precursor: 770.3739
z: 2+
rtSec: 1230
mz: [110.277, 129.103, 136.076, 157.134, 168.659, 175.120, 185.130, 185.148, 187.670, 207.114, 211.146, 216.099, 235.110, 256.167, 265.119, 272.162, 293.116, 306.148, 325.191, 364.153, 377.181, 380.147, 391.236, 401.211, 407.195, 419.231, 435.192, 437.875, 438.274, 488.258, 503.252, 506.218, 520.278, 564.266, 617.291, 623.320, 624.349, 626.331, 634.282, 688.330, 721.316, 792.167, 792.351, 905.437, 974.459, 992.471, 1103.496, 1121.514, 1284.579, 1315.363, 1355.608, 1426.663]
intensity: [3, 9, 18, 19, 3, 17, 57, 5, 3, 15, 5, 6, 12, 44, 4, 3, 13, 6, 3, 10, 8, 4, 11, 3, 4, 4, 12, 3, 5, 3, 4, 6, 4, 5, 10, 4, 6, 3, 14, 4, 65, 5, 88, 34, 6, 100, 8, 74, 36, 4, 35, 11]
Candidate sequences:
  IAAYESLASQESDR (near certain, 99%)
Molecular formula: C64H102N18O26
Calculated monoisotopic mass: 1538.7213 Da
Precursor mass error: +7.8 ppm
Share of listed intensity explained: 90%
Bonds covered: 12 of 13
From protein: Energy-dependent translational throttle protein EttA (ettA, A0A4P6I299)
Observed mass: 1538.733 Da
Order not fixed by the main ion series: S12-D13
Peak labels: y1 (175.120) | y3 (377.181) | y4 (506.218) | y5 (634.282) | y6 (721.316) | y7 (792.351) | y8 (905.437) | y9 (992.471) | y10 (1121.514) | y11 (1284.579) | y12 (1355.608) | y13 (1426.663) | b2 (185.130) | b3 (256.167) | b4 (419.231) | y9-H2O (974.459) | y10-H2O (1103.496) | b6-H2O (617.291) | a2 (157.134) | a4 (391.236) | internal AY-CO (207.114) | internal SQ (216.099) | internal AY (235.110) | internal YE-CO (265.119) | internal SLA (272.162) | internal YE (293.116) | internal AAY (306.148) | internal AYE (364.153) | internal YES (380.147) | internal AAYE (435.192) | imm. Y (136.076)

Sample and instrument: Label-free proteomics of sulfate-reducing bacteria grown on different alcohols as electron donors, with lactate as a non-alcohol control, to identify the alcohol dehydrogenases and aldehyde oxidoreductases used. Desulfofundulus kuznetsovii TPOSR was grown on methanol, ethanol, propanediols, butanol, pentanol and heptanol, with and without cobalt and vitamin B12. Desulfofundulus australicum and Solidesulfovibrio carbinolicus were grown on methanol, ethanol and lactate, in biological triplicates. Experimental condition: material: cells; genotype: wild type; treatment: electron donor: ethanol; dose: 20 mM; medium: sulfate basal medium with cobalt and vitamin B12; time: mid-exponential phase. The sample was digested using trypsin. Run on Orbitrap Exploris 480, fragmented with HCD.